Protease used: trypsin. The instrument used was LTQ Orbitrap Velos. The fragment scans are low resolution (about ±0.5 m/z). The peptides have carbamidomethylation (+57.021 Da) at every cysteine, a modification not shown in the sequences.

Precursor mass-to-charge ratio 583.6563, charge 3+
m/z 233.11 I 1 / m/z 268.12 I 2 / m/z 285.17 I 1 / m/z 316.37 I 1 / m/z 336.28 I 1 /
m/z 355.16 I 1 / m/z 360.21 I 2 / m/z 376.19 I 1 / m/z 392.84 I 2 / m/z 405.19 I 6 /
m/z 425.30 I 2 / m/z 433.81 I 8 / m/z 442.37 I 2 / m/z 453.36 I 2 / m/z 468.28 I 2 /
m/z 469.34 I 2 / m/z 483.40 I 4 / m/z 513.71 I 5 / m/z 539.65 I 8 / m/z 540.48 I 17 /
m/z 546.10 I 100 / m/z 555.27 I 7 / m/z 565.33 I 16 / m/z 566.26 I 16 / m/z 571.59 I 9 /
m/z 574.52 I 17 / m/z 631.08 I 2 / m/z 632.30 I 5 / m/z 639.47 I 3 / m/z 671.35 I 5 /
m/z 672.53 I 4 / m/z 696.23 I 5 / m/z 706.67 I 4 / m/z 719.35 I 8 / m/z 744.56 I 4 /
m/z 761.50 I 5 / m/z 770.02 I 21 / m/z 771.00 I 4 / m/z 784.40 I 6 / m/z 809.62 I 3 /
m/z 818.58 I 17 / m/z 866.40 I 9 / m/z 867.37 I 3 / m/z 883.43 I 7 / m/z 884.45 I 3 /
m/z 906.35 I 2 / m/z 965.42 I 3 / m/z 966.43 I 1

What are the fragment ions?
268.12: y(2)+; 405.19: y(3)+; 632.30: y(5)+; 719.35: y(6)+; 866.40: y(7)+; 965.42: y(8)+; 483.40: y(8)++; 539.65: y(9)++; 639.47: y(11)++; 770.02: y(13)++; 818.58: y(14)++; 546.10: y(14)+++; 671.35: b(6)+; 784.40: b(7)+; 883.43: b(8)+; 867.37: y(7)+ isotope; 884.45: b(8)+ isotope; 966.43: y(8)+ isotope

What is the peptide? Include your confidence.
{"IPFNQALVFSNLHSR[+6.0201]": "firm, 99%"}